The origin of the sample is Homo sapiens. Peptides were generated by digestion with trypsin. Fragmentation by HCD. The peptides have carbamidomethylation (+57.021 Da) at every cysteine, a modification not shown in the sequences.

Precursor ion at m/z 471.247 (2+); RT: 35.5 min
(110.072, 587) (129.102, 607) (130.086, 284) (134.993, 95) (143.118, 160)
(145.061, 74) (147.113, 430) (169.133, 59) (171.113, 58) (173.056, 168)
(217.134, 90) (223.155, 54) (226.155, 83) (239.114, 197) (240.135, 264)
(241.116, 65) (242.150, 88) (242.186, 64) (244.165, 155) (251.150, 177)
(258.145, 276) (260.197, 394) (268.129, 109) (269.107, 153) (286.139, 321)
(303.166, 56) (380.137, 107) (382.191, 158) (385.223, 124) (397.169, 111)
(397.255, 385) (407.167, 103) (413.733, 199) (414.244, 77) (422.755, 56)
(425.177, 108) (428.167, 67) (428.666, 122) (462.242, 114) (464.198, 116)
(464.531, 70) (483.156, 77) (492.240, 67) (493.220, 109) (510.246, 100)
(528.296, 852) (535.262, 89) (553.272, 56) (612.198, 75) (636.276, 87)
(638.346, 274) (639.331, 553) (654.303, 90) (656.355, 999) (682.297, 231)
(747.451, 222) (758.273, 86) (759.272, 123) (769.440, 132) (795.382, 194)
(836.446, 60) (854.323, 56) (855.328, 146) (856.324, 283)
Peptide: N(+0.98)GLQMHIK
ID confidence: near certain
Bonds covered: 7 of 7
Species: Homo sapiens
Observed mass: 940.479 Da
Order not fixed by the main ion series: none
Marked peaks:
(110.072, 587) [imm(H)] (129.102, 607) [y1-18] (130.086, 284) [y1-17] (134.993, 95) [?] (143.118, 160) [internal GL-28]
(145.061, 74) [a2] (147.113, 430) [y1] (169.133, 59) [?] (171.113, 58) [internal GL] (173.056, 168) [b2]
(217.134, 90) [?] (223.155, 54) [internal HI-28] (226.155, 83) [?] (239.114, 197) [?] (240.135, 264) [?]
(241.116, 65) [?] (242.150, 88) [internal LQ] (242.186, 64) [y2-18] (244.165, 155) [?] (251.150, 177) [internal HI]
(258.145, 276) [a3] (260.197, 394) [y2] (268.129, 109) [b3-18] (269.107, 153) [internal MH] (286.139, 321) [b3]
(303.166, 56) [?] (380.137, 107) [?] (382.191, 158) [internal MHI] (385.223, 124) [y6(2+)] (397.169, 111) [b4-17]
(397.255, 385) [y3] (407.167, 103) [?] (413.733, 199) [y7(2+)] (414.244, 77) [?] (422.755, 56) [?]
(425.177, 108) [?] (428.167, 67) [?] (428.666, 122) [?] (462.242, 114) [precursor-18(2+)] (464.198, 116) [?]
(464.531, 70) [?] (483.156, 77) [?] (492.240, 67) [?] (493.220, 109) [?] (510.246, 100) [internal LQMH]
(528.296, 852) [y4] (535.262, 89) [?] (553.272, 56) [?] (612.198, 75) [?] (636.276, 87) [?]
(638.346, 274) [?] (639.331, 553) [y5-17] (654.303, 90) [a6] (656.355, 999) [y5] (682.297, 231) [b6]
(747.451, 222) [?] (758.273, 86) [?] (759.272, 123) [?] (769.440, 132) [y6] (795.382, 194) [b7]
(836.446, 60) [?] (854.323, 56) [?] (855.328, 146) [?] (856.324, 283) [?]